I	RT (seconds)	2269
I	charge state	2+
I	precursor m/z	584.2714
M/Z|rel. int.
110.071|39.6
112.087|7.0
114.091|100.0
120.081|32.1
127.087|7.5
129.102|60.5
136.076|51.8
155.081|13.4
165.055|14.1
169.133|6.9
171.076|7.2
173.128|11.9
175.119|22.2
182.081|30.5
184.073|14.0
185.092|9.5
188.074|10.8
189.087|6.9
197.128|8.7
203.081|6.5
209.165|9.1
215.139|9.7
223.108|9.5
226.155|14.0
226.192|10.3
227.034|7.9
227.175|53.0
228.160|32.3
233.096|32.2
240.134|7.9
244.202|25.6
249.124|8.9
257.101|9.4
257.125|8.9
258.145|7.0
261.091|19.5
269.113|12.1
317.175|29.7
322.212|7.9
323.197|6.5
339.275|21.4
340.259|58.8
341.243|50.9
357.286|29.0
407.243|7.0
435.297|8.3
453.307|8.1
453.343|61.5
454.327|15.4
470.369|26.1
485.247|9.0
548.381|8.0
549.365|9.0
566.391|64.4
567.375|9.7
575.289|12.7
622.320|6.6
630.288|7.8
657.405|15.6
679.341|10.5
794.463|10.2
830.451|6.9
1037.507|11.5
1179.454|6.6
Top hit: MELDGPKGTGY
Certainty: 90%
Could also be: none
Explained intensity: 12%; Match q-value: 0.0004; From protein: Signal transducer and activator of transcription 1-alpha/beta (STAT1, P42224); Position in protein: 691-701; Precursor neutral mass: 1166.528 Da; Order not shown by the fragments: M1-E2, L3-D4, P6-G10
Fragment matches:
y1	182.081
y6	622.320
y7	679.341
b2	261.091
a2	233.096
imm. Y	136.076

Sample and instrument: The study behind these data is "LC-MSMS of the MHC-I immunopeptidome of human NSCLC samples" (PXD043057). The sample analysed here came from Homo sapiens. Sample details: material: lung tumor tissue; clinical group: non-small cell lung carcinoma; extract: MHC class I immunoprecipitation (W6/32), eluted peptides. There was no protease digestion in this experiment. Source instrument: orbitrap.